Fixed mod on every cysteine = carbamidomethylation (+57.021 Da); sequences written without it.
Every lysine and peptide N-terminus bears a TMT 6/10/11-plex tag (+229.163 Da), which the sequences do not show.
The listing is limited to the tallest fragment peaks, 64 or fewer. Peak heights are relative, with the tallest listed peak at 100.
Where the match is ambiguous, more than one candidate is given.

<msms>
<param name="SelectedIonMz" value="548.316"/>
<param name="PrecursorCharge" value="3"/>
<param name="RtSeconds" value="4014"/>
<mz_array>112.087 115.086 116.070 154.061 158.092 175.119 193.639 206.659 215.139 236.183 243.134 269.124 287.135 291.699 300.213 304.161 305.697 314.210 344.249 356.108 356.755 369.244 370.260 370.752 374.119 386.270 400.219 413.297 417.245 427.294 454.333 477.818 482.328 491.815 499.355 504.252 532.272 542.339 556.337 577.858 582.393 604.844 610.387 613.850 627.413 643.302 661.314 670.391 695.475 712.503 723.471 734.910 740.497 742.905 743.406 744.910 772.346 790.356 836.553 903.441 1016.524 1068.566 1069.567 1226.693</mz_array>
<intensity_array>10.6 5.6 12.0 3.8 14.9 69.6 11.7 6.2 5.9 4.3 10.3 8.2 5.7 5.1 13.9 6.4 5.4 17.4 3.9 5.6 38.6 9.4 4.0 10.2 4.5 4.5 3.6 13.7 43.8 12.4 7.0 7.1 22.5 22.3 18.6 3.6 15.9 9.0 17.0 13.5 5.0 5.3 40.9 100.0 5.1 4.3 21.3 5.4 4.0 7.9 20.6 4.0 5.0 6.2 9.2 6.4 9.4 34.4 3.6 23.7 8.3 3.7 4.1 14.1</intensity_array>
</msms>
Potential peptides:
1) RIQLLEEDLER (firm)
Elemental formula: C68[13C]4H124N19[15N]O23; Share of listed intensity explained: 76%
Labelled peaks:
m/z 613.85: b8^2+
m/z 175.12: y1
m/z 417.25: y3
m/z 610.39: b3-NH3
m/z 790.36: y6
m/z 903.44: y7
m/z 482.33: b2-NH3
m/z 491.82: b6^2+
m/z 661.31: y5
m/z 723.47: b4-NH3
m/z 499.36: b2
m/z 314.21: b3^2+
m/z 556.34: b7^2+
m/z 532.27: y4
m/z 158.09: y1-NH3
m/z 1226.69: b8
m/z 427.29: b5^2+
m/z 193.64: b1^2+
m/z 112.09: Imm-R-NH3
m/z 243.13: int. LE
m/z 370.75: b4^2+
m/z 772.35: y6-H2O
m/z 1016.52: y8
m/z 712.50: a4
m/z 304.16: y2
m/z 215.14: int. LE-CO
m/z 287.14: y2-NH3
m/z 356.11: int. EED-H2O
m/z 670.39: b9^2+
m/z 305.70: b3-NH3^2+
m/z 604.84: b8-H2O^2+
m/z 627.41: b3
m/z 740.50: b4
m/z 386.27: b1
m/z 374.12: int. EED
m/z 643.30: y5-H2O
m/z 734.91: b10^2+
m/z 400.22: y3-NH3
m/z 836.55: b5-NH3

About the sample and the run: Sample from Drosophila melanogaster. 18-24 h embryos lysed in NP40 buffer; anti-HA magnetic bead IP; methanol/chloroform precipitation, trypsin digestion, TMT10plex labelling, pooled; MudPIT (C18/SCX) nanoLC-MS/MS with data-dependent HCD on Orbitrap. Conditions of this sample: material: embryos; time: 18-24 h after egg laying; extract: anti-HA immunoprecipitation; mixed conditions: BRWD3-HA IP and Oregon-R control IP, 3 replicates each. The peptides result from digestion with trypsin. The spectra come from Orbitrap Fusion, and fragmentation was by HCD.